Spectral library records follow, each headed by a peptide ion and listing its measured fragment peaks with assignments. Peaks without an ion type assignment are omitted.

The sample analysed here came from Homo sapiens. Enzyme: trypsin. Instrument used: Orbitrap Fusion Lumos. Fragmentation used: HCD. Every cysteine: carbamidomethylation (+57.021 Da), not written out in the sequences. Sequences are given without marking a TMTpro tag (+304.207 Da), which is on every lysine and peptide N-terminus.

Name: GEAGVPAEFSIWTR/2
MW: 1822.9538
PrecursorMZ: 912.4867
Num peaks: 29
120.081 5 immonium F
159.092 13 immonium W
175.119 23 y1
298.139 11 PAE internal
305.214 9 whole tag
362.236 13 b1
445.219 5 y3-17
463.283 8 a2
491.279 29 b2
532.240 5 PAEFS internal
562.316 20 b3
575.330 6 y4
619.337 36 b4
662.362 5 y5
690.410 25 a5
718.406 90 b5
809.430 26 y6
886.492 8 b7
903.480 20 parent-18^2+
1015.537 13 b8
1089.539 12 y9-17
1106.562 100 y9
1205.634 8 y10
1249.634 10 b10
1262.653 27 y11
1333.690 40 y12
1344.712 6 b11-18
1362.723 7 b11
1462.731 15 y13
Match probability: 99%

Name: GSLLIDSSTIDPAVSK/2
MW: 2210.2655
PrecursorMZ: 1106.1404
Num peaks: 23
305.214 13 whole tag
362.236 9 b1
449.268 20 b2
451.320 28 y1
534.357 11 a3
538.352 55 y2
562.352 34 b3
637.421 19 y3
647.442 4 a4
675.436 48 b4
788.519 25 b5
805.511 100 y5
903.547 27 b6
920.538 19 y6
921.541 22 y6 M+1
990.579 6 b7
1033.620 5 y7
1034.625 5 y7 M+1
1077.611 5 b8
1160.647 4 b9-18
1291.738 5 b10
1308.734 6 y10
1406.769 17 b11
Match probability: 99%

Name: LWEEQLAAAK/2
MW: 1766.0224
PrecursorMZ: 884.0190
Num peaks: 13
305.214 48 whole tag
390.304 35 a1
418.299 100 b1
451.320 67 y1
522.358 55 y2
593.395 51 y3
604.378 23 b2
664.432 39 y4
733.421 23 b3
777.516 17 y5
862.464 16 b4
990.521 17 b5
1103.606 12 b6
Match probability: 99%

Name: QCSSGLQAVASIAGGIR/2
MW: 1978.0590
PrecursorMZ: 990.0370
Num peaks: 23
175.119 26 y1
305.214 28 whole tag
402.246 22 y4
433.274 100 b1
473.283 23 y5
565.309 22 a2
673.399 24 y7
744.438 46 y8
824.394 23 b5
843.504 24 y9
914.545 31 y10
937.475 35 b6
981.516 57 parent-17^2+
1042.601 25 y11
1065.532 32 b7
1136.567 38 b8
1212.708 33 y13
1235.637 31 b9
1299.741 43 y14
1306.673 27 b10
1386.773 67 y15
1529.788 24 y16-17
1546.805 99 y16
Match probability: 99%

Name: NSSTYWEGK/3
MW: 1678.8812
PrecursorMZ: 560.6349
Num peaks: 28
136.076 52 immonium Y
159.092 88 immonium W
226.164 3 y1^2+
254.675 4 y2^2+
288.135 3 WE-28 internal
305.215 6 whole tag
310.191 2 y3-18^2+
316.129 5 WE internal
322.155 4 YW-28 internal
350.150 4 YW internal
403.723 7 y4-17^2+
419.258 9 b1
451.321 16 y1
478.295 2 a2
506.290 9 b2
508.342 100 y2
565.328 2 a3
575.312 8 b3-18
593.322 17 b3
619.374 12 y3-18
637.385 51 y3
666.375 9 a4
676.359 40 b4-18
694.370 59 b4
823.464 16 y4
829.438 21 a5
839.422 16 b5-18
857.433 61 b5
Match probability: 99%